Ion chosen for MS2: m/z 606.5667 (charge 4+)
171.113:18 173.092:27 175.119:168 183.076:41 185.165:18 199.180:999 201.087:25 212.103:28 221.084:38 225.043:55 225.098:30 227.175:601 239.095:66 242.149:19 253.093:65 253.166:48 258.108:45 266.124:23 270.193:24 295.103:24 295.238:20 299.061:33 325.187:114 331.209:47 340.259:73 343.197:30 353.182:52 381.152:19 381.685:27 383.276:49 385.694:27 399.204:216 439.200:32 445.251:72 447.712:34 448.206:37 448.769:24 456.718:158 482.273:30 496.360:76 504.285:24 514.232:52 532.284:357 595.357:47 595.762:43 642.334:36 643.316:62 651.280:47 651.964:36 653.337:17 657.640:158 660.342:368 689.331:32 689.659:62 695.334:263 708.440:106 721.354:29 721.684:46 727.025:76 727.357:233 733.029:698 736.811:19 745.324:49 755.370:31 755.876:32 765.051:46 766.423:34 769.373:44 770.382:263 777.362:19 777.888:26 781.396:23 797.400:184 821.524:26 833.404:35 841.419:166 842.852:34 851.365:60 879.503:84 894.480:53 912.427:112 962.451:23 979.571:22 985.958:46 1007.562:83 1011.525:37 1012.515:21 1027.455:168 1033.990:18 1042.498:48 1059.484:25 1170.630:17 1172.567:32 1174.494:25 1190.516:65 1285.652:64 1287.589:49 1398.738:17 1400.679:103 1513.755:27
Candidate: ILILLRPDGNQYDDHQSNGVR
Probability correct: 99%
Alternative assignments: none
Modified residues: none | Precursor mass error: +1.0 ppm | Bond coverage: 14 of 20 | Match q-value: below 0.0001 | Protein: Extracellular protein (VSAL_II0252, B6EQM9) | Protein positions: 384-404 | Protein's organism: Aliivibrio salmonicida | Neutral mass: 2422.238 Da | Stretches of unproven order: L5-R6, P7-D8, G9-Q11, G19-V20
Peak identities: 175.119 is y1, 331.209 is y3, 445.251 is y4, 532.284 is y5, 660.342 is y6, 797.400 is y7, 399.204 is y7²⁺, 912.427 is y8, 456.718 is y8²⁺, 1027.455 is y9, 514.232 is y9²⁺, 1190.516 is y10, 595.762 is y10²⁺, 745.324 is y13²⁺, 851.365 is y15²⁺, 985.958 is y17²⁺, 657.640 is y17³⁺, 1042.498 is y18²⁺, 695.334 is y18³⁺, 733.029 is y19³⁺, 227.175 is b2, 340.259 is b3, 642.334 is y6-H2O, 643.316 is y6-NH3, 447.712 is y8-H2O²⁺, 448.206 is y8-NH3²⁺, 651.280 is y11-NH3²⁺, 736.811 is y13-NH3²⁺, 842.852 is y15-NH3²⁺, 1033.990 is y18-NH3²⁺, 199.180 is a2, 225.098 is DH-CO internal, 253.093 is DH internal, 266.124 is HQ internal, 270.193 is LR internal, 381.152 is DHQ internal, 383.276 is LLR internal, 482.273 is LRPD internal, 496.360 is ILLR internal

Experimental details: Sample organism: Aliivibrio salmonicida LFI1238. Conditions of this sample: strain: LFI1238; medium: minimal medium with 1% beta-chitin as sole carbon source; time: mid-exponential phase. Cleaved with trypsin. The spectra come from Q Exactive, and fragmentation was by HCD.